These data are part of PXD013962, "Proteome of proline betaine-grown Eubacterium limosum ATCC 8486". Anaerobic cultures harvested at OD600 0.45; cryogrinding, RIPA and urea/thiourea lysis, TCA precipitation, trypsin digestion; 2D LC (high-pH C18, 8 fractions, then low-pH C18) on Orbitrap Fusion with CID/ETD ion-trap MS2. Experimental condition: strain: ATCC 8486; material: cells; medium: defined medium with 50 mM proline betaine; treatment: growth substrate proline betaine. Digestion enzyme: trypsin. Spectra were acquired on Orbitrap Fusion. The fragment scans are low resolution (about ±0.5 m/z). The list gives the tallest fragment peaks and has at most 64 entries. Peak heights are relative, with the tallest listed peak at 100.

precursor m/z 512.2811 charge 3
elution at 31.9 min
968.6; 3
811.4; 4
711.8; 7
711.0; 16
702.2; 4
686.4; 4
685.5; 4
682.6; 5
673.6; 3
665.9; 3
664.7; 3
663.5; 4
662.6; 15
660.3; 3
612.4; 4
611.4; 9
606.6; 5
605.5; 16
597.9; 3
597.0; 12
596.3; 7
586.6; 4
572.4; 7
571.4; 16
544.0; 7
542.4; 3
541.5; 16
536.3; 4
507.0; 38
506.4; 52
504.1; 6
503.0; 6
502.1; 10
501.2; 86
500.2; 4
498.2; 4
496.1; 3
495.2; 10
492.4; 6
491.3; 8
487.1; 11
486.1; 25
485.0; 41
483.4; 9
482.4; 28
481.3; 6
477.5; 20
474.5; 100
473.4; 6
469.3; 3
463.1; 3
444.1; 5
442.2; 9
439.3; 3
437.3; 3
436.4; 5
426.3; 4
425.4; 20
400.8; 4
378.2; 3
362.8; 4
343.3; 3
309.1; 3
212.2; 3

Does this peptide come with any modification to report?
No reportable modification.

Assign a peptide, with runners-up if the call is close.
* NPNQLPFIWHIR: high

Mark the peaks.
| m/z | ion |
|---|---|
| 425.4 | y3 |
| 611.4 | y4 |
| 968.6 | y7 |
| 485.0 | y7^2 |
| 541.5 | y8^2 |
| 605.5 | y9^2 |
| 662.6 | y10^2 |
| 442.2 | y10^3 |
| 711.0 | y11^2 |
| 474.5 | y11^3 |
| 212.2 | b2 |
| 811.4 | b7 |
| 309.1 | b3-NH3 |
| 506.4 | p-H2O^3 |
| 426.3 | y3 M+1 |
| 612.4 | y4 M+1 |

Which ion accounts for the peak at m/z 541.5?
The ion at m/z 541.5 is y8^2, corresponding to the last 8 residues (LPFIWHIR), charge 2+.